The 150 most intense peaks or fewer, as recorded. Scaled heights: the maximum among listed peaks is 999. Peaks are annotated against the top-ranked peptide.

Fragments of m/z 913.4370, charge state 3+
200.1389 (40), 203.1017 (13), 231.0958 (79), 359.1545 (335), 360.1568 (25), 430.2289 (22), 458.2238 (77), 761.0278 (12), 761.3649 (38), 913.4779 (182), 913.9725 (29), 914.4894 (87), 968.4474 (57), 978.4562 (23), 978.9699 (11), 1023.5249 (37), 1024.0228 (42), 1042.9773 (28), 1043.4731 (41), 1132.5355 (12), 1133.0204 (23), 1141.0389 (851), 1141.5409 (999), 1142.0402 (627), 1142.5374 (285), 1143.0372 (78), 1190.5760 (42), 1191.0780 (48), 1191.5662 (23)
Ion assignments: 203.1017 is a2, 231.0958 is b2, 359.1545 is b3, 360.1568 is b3 isotope, 430.2289 is a4, 458.2238 is b4, 968.4474 is y8, 978.4562 is y18^2, 1042.9773 is y19^2, 1043.4731 is y19^2 isotope, 1132.5355 is y21-17^2, 1141.0389 is y21^2, 1141.5409 is y21^2 isotope, 1142.0402 is y21^2 2nd isotope, 1142.5374 is y21^2 3rd isotope, 1190.5760 is y22^2, 1191.0780 is y22^2 isotope
Leading candidate: TEQVPVEANAMTLATVDGEGRPHC(+57.02)R
Certainty: fairly confident
Close rivals: none close
PTMs: carbamidomethylation on C24 | Chemical formula: C112H184N36O40S2 | Theoretical neutral mass: 2737.2912 Da | Mass error: -0.7 ppm | Explained intensity: 86% | Bonds covered: 6 of 24 | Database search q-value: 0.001 | Precursor neutral mass: 2737.289 Da | Order not fixed by the main ion series: T1-E2, P5-V6, A8-D17, G18-R25

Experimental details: The sample derives from Pseudomonas putida KT2440. The sample: strain: PaW85 (KT2440 isogenic); material: whole cells; genotype: rluA deletion; medium: M9 glucose + casamino acids; time: mid-log phase. The proteins had been digested by trypsin. These spectra were measured on LTQ Orbitrap XL.